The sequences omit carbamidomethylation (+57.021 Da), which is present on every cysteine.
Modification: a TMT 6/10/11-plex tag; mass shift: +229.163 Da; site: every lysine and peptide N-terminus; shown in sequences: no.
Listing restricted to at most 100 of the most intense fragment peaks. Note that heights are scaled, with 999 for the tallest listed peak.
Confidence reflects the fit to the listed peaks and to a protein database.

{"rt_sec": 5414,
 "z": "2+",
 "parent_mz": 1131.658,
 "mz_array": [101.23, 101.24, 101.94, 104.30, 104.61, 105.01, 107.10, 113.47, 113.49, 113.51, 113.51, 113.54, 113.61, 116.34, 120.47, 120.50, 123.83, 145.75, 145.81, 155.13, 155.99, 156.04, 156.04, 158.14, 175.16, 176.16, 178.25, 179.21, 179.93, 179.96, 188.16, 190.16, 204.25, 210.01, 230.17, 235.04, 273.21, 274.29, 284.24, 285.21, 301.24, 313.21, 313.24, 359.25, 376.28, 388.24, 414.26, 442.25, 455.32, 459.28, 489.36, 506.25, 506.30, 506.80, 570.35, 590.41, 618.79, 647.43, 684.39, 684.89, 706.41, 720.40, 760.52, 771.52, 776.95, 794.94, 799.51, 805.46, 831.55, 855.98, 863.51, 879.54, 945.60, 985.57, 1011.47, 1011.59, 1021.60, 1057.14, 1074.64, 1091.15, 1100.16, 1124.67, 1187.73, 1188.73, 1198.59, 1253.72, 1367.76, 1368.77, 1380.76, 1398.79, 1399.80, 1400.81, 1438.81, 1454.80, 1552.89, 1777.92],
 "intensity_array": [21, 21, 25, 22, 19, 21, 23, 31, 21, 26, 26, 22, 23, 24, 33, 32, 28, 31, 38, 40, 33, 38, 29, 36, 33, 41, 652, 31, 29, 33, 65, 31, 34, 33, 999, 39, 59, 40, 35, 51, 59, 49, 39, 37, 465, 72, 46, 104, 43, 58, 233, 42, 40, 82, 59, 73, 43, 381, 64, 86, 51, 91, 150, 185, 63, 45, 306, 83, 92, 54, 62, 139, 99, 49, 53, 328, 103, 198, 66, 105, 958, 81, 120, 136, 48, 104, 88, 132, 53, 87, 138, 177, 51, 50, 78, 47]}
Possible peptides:
  M[Oxidation]EKPDIENALGTIK	secure
Elemental formula: C91[13C]12H175N20[15N]3O30S
Matched intensity: 47%
Bonds covered: 11 of 13
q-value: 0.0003
From protein: Alkaline-shock protein (Dhaf_3506, B8FQ63)
Residues: 1-14
Taxon: Desulfitobacterium hafniense
Observed mass: 2261.301 Da
Order taken from the database: M1-E2, P4-D5
Annotated peaks:
376.28 → y_1+
489.36 → y_2+
590.41 → y_3+
647.43 → y_4+
760.52 → y_5+
831.55 → y_6+
945.60 → y_7+
1074.64 → y_8+
1187.73 → y_9+
1399.80 → y_11+
506.25 → b_2+
863.51 → b_3+
359.25 → y_1-NH3+
442.25 → b_2-CH4SO+
799.51 → b_3-CH4SO+
1011.59 → b_5-CH4SO+
1124.67 → b_6-CH4SO+
1253.72 → b_7-CH4SO+
1367.76 → b_8-CH4SO+
1438.81 → b_9-CH4SO+
570.35 → int KPD
230.17 → whole tag
1188.73 → y_9+ isotope
1368.77 → b_8-CH4SO+ isotope
1400.81 → y_11+ isotope

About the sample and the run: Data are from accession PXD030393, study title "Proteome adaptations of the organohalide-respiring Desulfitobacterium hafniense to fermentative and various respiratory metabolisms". Species sampled: Desulfitobacterium hafniense DCB-2. Sample conditions: strain: DCB-2; material: cells; extract: OFF-Gel peptide fraction; fraction: 03. The digest was prepared with trypsin. Fragment spectra were generated by HCD and measured on Orbitrap Fusion Lumos.